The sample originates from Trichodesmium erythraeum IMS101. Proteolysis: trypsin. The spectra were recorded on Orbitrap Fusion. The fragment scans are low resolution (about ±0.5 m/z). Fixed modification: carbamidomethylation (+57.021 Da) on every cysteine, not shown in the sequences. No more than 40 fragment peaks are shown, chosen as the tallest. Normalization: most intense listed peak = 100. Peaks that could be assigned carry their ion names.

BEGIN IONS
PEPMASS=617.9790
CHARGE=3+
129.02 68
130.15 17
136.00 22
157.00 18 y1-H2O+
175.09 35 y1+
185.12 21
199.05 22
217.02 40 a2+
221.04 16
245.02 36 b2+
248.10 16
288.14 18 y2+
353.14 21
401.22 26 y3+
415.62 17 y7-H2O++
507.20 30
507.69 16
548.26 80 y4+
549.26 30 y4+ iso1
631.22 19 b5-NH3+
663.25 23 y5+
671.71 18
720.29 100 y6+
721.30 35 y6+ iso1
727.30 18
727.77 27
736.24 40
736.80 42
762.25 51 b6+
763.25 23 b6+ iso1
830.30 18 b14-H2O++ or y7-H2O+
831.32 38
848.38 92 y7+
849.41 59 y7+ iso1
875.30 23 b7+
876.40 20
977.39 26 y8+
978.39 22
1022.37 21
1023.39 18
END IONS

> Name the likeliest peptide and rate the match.
DEFKQNLEQGDFLIR
Certainty: near certain
Other candidates: none

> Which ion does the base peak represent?
The ion observed at m/z 720.29 is y6+. It represents the last 6 residues (GDFLIR), charge 1+.

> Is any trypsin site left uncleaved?
After K4; 1 in total.